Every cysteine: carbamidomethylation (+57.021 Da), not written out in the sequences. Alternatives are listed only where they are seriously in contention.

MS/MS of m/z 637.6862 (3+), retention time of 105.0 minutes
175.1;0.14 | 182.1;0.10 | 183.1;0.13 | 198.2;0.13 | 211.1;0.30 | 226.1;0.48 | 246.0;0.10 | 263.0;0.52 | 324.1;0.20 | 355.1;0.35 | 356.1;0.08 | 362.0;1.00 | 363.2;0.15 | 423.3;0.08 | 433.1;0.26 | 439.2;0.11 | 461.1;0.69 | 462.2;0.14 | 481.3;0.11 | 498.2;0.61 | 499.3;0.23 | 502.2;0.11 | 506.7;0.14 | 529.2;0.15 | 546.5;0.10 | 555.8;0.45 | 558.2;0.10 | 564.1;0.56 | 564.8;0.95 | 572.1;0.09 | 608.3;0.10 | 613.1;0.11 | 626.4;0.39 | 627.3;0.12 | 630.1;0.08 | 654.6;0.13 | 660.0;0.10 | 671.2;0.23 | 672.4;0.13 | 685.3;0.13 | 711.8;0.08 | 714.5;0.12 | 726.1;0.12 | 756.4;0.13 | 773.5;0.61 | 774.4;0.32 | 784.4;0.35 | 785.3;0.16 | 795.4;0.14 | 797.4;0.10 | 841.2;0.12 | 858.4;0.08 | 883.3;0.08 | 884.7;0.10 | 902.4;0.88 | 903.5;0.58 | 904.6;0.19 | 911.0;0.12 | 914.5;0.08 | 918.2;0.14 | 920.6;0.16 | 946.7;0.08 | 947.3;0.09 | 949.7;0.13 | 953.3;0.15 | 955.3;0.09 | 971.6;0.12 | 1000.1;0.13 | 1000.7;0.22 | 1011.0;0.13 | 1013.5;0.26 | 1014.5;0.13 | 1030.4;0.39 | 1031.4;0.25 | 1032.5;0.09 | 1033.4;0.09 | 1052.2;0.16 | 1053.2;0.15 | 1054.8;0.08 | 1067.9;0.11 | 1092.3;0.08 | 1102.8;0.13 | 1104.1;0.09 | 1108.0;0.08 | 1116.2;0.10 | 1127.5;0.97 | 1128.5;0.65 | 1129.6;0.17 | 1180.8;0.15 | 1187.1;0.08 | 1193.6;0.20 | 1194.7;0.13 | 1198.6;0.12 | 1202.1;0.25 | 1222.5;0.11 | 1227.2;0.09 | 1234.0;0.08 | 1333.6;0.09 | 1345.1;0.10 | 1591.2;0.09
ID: DM[+15.9949]VVPLLPQEFQPLIR [firm]
PTMs: oxidation on M2
Monoisotopic mass: 1910.0336 Da
Share of listed intensity explained: 54%
Backbone bonds with an ion: 12 of 15
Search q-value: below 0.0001
Protein match: Poly(3-hydroxyalkanoate) polymerase subunit PhaE (phaE, D6GU10)
Protein's organism: Filifactor alocis
Neutral mass: 1910.037 Da
Residues whose order the peaks leave open: D1-M2, P13-I15
Fragment assignments: 175.1 y1, 263.0 b2, 362.0 b3, 363.2 b3 13C, 433.1 a4, 461.1 b4, 462.2 b4 13C, 498.2 y4, 499.3 y4 13C, 558.2 b5, 564.8 y9^2, 608.3 y5-H2O, 626.4 y5, 627.3 y5 13C, 671.2 b6, 672.4 b6 13C, 726.1 y12^2, 773.5 y6, 774.4 y6 13C, 784.4 b7, 785.3 b7 13C, 902.4 y7, 903.5 y7 13C, 1013.5 y8-NH3, 1014.5 y8-NH3 13C, 1030.4 y8, 1031.4 y8 13C, 1127.5 y9, 1128.5 y9 13C

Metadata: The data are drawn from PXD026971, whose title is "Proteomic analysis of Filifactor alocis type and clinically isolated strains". The origin of the sample is Filifactor alocis. Enzyme used for proteolysis: trypsin. The instrument in this experiment was Orbitrap Fusion; ions were fragmented by HCD. Expect fragment mass errors of up to 0.5 m/z.